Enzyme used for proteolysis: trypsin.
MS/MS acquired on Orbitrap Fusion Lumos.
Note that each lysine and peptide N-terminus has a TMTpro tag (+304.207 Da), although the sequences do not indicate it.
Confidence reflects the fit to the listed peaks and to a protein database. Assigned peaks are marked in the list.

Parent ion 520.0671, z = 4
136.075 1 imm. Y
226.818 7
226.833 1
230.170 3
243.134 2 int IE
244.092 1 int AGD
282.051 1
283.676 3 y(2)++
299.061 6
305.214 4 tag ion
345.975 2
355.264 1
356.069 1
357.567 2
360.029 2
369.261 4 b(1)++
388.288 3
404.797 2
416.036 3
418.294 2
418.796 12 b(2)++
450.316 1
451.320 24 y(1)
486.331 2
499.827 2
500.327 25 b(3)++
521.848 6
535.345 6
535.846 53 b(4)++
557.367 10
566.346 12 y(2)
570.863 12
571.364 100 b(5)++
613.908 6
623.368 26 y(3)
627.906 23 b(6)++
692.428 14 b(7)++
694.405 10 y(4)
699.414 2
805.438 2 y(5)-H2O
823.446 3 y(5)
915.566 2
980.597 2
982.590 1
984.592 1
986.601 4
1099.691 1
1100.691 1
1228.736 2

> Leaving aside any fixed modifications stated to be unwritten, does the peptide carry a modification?
No, none.

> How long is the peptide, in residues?
It contains 11 residues.

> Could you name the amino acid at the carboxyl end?
K, lysine.

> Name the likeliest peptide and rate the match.
#1 KVYAAIEAGDK (very high, 99%)

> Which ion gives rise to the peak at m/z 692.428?
The ion b(7)++ gives the peak at m/z 692.428; it corresponds to the first 7 residues (KVYAAIE), charge 2+.

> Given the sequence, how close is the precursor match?
The error is -0.4 ppm relative to the theoretical m/z of 520.0673.

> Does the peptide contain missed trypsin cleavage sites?
Number missed: 1, directly after K1.

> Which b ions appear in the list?
b1, b2, b3, b4, b5, b6 and b7.